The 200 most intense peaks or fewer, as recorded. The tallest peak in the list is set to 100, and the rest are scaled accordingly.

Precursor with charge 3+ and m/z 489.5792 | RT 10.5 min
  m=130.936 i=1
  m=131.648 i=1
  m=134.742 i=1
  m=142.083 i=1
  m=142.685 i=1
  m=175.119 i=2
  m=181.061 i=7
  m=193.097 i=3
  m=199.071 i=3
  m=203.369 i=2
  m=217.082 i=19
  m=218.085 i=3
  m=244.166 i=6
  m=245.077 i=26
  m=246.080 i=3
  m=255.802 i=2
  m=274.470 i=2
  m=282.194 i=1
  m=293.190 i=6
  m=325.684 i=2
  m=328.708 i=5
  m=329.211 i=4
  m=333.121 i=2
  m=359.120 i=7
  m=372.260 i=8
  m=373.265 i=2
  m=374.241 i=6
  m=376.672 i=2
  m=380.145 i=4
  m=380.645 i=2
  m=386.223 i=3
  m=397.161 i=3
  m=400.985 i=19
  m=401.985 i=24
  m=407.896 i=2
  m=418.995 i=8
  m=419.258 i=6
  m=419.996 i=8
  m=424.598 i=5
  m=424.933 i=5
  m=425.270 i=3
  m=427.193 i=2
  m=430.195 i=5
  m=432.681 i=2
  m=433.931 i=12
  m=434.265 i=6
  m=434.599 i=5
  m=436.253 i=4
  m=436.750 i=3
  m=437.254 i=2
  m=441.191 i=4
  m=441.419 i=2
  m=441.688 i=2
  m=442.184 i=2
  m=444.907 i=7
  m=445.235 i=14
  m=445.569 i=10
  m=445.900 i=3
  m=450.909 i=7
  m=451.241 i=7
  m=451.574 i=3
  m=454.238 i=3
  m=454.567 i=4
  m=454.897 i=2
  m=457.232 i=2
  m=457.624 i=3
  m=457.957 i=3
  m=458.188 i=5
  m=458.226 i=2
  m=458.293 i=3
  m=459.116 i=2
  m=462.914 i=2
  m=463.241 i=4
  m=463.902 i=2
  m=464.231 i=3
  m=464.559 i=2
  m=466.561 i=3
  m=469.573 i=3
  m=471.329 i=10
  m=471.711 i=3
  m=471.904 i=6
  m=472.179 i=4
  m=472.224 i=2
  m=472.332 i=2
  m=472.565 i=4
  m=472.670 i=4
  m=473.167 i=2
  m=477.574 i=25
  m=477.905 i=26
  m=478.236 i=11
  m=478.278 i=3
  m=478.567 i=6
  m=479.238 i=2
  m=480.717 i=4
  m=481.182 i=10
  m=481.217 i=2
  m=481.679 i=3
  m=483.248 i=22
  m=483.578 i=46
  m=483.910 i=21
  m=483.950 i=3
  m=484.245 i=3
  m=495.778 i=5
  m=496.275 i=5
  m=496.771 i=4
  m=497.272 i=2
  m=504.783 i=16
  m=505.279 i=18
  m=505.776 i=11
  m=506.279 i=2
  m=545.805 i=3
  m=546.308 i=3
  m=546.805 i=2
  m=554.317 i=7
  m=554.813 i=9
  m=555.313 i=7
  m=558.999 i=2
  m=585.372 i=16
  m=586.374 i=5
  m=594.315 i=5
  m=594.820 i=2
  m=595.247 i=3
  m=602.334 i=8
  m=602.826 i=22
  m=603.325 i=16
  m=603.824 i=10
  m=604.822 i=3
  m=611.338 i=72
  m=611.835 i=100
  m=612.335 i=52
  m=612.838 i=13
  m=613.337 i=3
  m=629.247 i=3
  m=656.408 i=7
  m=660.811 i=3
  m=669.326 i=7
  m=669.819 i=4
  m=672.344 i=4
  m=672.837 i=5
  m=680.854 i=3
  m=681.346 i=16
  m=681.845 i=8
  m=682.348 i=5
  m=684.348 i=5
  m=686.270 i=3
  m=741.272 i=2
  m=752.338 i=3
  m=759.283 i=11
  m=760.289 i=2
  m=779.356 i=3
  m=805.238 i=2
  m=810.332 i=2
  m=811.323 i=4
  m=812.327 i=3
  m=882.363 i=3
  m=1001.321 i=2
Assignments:
y2 +PK: 244.166
y3 +K: 372.260
y4 +V: 471.329
y5 +N: 585.372
y5²⁺: 293.190
y6 +A: 656.408
y6²⁺: 328.708
y7²⁺ +N(deam): 386.223
y9²⁺ +HT: 505.279
y10²⁺ +V: 554.813
y11²⁺ +N: 611.835
y12³⁺ +E: 451.241
b2 +DE: 245.077
b3 +N: 359.120
b4 +V: 458.188
b5 +H: 595.247
b7 +TN(deam): 811.323
b8 +A: 882.363
b8²⁺: 441.688
b12²⁺: 660.811
y9-H2O²⁺: 496.275
y10-H2O²⁺: 545.805
y11-H2O²⁺: 602.826
b7-H2O²⁺: 397.161
b8-H2O²⁺: 432.681
a2: 217.082
a4: 430.195
prec-H2O³⁺: 483.578
a2 13C: 218.085
b2 13C: 246.080
y6²⁺ 13C: 329.211
y3 13C: 373.265
y12³⁺ 13C: 451.574
prec-H2O³⁺ 13C: 483.910
prec-H2O³⁺ 13C2: 484.245
y9²⁺ 13C: 505.776
y9²⁺ 13C2: 506.279
y10-H2O²⁺ 13C: 546.308
y10-H2O²⁺ 13C2: 546.805
y10²⁺ 13C: 555.313
y5 13C: 586.374
y11-H2O²⁺ 13C: 603.325
y11-H2O²⁺ 13C2: 603.824
y11²⁺ 13C: 612.335
y11²⁺ 13C2: 612.838
y11²⁺ 13C3: 613.337
b7 13C: 812.327
Proposed peptide: DENVHTN(deam)ANVKPK
Confidence: highly likely, 95%
Mods: deamidation on N7 | Protein's organism: Staphylococcus aureus | Neutral mass: 1465.716 Da

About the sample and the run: The specimen is from Staphylococcus aureus. Sample details: strain: USA300 JE2; material: cells; medium: tryptic soy agar with 100 mM MgCl2; time: 24 h growth; extract: streptavidin enrichment of probe-labelled proteins. Protein cleavage by trypsin. Acquisition: CID on LTQ Orbitrap.